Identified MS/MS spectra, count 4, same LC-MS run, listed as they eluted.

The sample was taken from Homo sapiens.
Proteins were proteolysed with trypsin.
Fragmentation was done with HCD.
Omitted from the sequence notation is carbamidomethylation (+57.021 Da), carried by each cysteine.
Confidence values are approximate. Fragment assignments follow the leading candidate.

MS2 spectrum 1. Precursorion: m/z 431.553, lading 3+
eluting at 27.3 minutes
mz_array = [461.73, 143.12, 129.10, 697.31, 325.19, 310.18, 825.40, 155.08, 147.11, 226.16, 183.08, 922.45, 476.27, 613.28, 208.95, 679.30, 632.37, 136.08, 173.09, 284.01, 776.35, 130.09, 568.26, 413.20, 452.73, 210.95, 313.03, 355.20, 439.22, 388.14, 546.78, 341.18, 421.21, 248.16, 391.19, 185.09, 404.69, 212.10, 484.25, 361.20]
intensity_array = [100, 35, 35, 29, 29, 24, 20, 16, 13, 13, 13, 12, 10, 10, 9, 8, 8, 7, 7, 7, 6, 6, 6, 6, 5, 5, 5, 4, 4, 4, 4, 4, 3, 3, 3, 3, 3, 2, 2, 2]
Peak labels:
147.11  y(1) +K
310.18  y(2) +Y
439.22  y(3) +E
568.26  y(4) +E
697.31  y(5) +E
825.40  y(6) +K
413.20  y(6)^2+
922.45  y(7) +P
461.73  y(7)^2+
546.78  y(9)^2+ +GI
129.10  y(1)-H2O
130.09  y(1)-NH3
421.21  y(3)-H2O
679.30  y(5)-H2O
404.69  y(6)-NH3^2+
452.73  y(7)-H2O^2+
183.08  b(2)-H2O
173.09  a(2)
226.16  internal PK
355.20  internal PKE
388.14  internal EEE
613.28  internal PKEEE
776.35  internal PKEEEY
136.08  immonium Y
ID: Q[Deamidated]AGIPKEEEYK, 99%

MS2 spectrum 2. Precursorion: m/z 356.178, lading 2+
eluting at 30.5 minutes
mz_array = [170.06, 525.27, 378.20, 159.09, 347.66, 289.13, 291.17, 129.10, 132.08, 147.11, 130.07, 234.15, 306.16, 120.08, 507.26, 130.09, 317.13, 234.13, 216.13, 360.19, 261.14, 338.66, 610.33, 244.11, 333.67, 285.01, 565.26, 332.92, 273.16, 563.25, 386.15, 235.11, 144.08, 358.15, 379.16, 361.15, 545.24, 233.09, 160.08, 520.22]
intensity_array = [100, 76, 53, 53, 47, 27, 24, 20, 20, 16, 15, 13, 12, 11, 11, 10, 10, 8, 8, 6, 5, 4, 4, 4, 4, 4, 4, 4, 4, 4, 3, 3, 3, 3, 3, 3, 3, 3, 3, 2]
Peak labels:
147.11  y(1) +K
234.15  y(2) +S
291.17  y(3) +G
378.20  y(4) +S
525.27  y(5) +F
129.10  y(1)-H2O
130.09  y(1)-NH3
216.13  y(2)-H2O
273.16  y(3)-H2O
360.19  y(4)-H2O
507.26  y(5)-H2O
306.16  a(2)
347.66  precursor-NH3^2+
235.11  internal FS
379.16  internal FSGS
120.08  immonium F
159.09  immonium W
ID: WFSGSK, 99%

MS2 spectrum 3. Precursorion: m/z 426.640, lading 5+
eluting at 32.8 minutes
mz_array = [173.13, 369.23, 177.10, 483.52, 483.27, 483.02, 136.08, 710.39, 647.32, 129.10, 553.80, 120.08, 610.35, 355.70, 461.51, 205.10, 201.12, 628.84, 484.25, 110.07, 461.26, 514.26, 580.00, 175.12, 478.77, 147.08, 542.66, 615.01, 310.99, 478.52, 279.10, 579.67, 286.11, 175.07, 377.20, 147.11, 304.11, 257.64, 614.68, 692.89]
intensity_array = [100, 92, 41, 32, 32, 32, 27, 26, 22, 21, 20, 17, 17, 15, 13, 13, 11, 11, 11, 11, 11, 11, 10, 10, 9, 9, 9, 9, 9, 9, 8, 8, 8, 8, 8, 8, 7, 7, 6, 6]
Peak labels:
147.11  y(1) +K
377.20  y(3) +TE
257.64  y(4)^2+ +H
710.39  y(6) +PV
355.70  y(6)^2+
628.84  y(11)^2+
692.89  y(12)^2+ +K
542.66  y(14)^3+ +LK
614.68  y(16)^3+ +SE
201.12  b(2) +SL
129.10  y(1)-H2O
173.13  a(2)
286.11  internal SSE-H2O
304.11  internal SSE
110.07  immonium H
615.01  y(16)^3+ isotope
ID: SLSSELKKPQAHLPVHTEK, 90%

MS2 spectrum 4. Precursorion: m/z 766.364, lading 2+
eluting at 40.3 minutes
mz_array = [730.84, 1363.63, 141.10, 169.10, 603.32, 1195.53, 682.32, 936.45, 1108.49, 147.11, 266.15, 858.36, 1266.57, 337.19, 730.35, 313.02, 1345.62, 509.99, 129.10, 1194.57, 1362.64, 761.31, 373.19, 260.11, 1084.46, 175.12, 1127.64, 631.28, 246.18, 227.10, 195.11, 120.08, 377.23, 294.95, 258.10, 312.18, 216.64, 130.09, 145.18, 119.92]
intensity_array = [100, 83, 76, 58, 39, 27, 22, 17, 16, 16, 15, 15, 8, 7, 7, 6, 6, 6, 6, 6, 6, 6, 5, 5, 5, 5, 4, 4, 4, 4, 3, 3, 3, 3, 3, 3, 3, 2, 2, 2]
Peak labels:
147.11  y(1) +K
246.18  y(2) +V
377.23  y(3) +M
603.32  y(5) +PQ[Deamidated]
936.45  y(8) +GFE
1108.49  y(10) +GD
1195.53  y(11) +S
1266.57  y(12) +A
1363.63  y(13) +P
682.32  y(13)^2+
730.84  y(14)^2+ +P
169.10  b(2) +AP
266.15  b(3) +P
337.19  b(4) +A
129.10  y(1)-H2O
130.09  y(1)-NH3
1345.62  y(13)-H2O
141.10  a(2)
195.11  internal PP
227.10  internal EP
120.08  immonium F
ID: APPASGDGFEPQ[Deamidated]MVK, 99%